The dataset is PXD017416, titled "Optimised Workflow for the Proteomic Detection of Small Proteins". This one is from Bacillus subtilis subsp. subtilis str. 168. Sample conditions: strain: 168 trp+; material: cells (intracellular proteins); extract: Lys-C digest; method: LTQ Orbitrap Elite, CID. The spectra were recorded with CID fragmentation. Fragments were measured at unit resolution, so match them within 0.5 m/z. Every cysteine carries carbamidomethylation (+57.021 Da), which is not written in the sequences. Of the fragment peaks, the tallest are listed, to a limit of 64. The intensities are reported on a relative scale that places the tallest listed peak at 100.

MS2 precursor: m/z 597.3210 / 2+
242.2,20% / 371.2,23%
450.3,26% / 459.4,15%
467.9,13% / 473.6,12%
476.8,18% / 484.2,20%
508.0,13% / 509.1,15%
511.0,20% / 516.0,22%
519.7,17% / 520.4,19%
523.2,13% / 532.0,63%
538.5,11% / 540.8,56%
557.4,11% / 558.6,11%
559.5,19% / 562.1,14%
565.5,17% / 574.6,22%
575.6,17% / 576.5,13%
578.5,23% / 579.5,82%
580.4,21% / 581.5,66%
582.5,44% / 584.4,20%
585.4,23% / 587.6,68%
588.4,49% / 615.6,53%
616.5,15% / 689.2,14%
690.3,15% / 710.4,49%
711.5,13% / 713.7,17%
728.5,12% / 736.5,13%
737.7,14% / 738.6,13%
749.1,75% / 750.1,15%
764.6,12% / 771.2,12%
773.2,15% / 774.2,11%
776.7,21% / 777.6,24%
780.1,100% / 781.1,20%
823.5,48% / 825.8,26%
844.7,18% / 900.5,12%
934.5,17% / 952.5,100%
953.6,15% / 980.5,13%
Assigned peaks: {"952.5": "y7", "579.5": "y4", "540.8": "y8^2", "710.4": "y5", "823.5": "y6", "450.3": "y3", "371.2": "b3", "580.4": "y4+i", "484.2": "b4", "242.2": "b2", "476.8": "y7^2", "953.6": "y7+i", "711.5": "y5+i", "900.5": "b7"}
Proposed sequence: IQELMERFK
Certainty: very strong
Modifications: none
Molecular formula: C53H88N14O15S
Monoisotopic mass: 1192.6274 Da
Intensity explained: 30%
Bonds covered: 7 of 8
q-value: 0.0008
From protein: Succinate dehydrogenase flavoprotein subunit (sdhA, P08065)
Residues: 479-487
Protein's organism: Bacillus subtilis
Neutral mass: 1192.627 Da